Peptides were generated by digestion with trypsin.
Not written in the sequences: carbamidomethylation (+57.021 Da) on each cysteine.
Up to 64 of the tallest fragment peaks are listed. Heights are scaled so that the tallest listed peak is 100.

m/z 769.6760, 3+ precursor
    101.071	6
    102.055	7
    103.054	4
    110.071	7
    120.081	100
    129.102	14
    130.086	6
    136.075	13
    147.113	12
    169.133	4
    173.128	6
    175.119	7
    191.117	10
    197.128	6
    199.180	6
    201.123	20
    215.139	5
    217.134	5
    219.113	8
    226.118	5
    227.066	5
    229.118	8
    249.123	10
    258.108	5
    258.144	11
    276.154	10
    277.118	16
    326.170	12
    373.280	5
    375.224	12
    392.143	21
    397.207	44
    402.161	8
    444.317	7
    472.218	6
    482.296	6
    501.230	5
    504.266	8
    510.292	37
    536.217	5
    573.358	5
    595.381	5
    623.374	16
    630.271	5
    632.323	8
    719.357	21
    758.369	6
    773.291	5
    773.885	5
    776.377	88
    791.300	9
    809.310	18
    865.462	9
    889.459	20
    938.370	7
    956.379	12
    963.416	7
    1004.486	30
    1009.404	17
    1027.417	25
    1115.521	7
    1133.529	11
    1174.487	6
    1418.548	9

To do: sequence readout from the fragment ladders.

At charge 3+, a precursor m/z of 769.6760 gives a neutral mass of 2306.006 Da.

y series from the C-terminal end, starting value H2O + H+ (19.018):
y1 147.113: +128.095 = K
y2 276.154: +129.041 = E
y3 375.224: +99.070 = V
y4 504.266: +129.042 = E
y5 632.323: +128.057 = Q
y6 719.357: +87.034 = S
y7 776.377: +57.020 = G
y8 889.459: +113.082 = L/I
y9 1004.486: +115.027 = D
y10 1133.529: +129.043 = E
The gap from the last y ion to the whole peptide (MH+) is 1173.48, which corresponds to a gap of unknown composition

b series (read from the N-terminus; start 1.007, a proton):
b ion 536.217: +535.210 = a gap of unknown composition
b ion 809.310: +273.093 = possibly S + W (order not shown)
b ion 956.379: +147.069 = F
b ion 1027.417: +71.038 = A
b ion 1174.487: +147.070 = F
b ion 1418.548: +244.061 = possibly D + E (order not shown)

That gives (535.210 Da)(273.093 Da)FAFEDLGSQEVEK; these steps do not settle the rest. Leu and Ile weigh the same, so both are written L.

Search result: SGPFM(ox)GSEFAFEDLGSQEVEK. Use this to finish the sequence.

SGPFM(ox) accounts for the 535.210 gap (calc. 535.210).
GSE accounts for the 273.093 gap (calc. 273.096).
Peptide mass: 2306.005 Da (calculated).

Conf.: very strong
Fragment annotation: imm. F (120.08), y7+ (776.38), y9+ (1004.49), b10+ (1027.42), internal FED (392.14), y6+ (719.36), y8+ (889.46), internal DL-CO (201.12), b8+ (809.31), b10-H2O+ (1009.40), internal EF (277.12), y1-H2O+ (129.10), y1+ (147.11), y3+ (375.22), b9+ (956.38), y2-H2O+ (258.14), y10+ (1133.53), internal EF-CO (249.12), y2+ (276.15), internal FA-CO (191.12), b8-H2O+ (791.30), b13+ (1418.55), internal DL (229.12), internal GSQE (402.16), y4+ (504.27), internal FA (219.11), y5+ (632.32), b9-H2O+ (938.37), imm. E (102.06), b10-CH4SO+ (963.42), y10-H2O+ (1115.52), b11+ (1174.49), y1-NH3+ (130.09), imm. Q (101.07), y7-H2O+ (758.37), b5-CH4SO+ (472.22), internal QE (258.11), b5+ (536.22)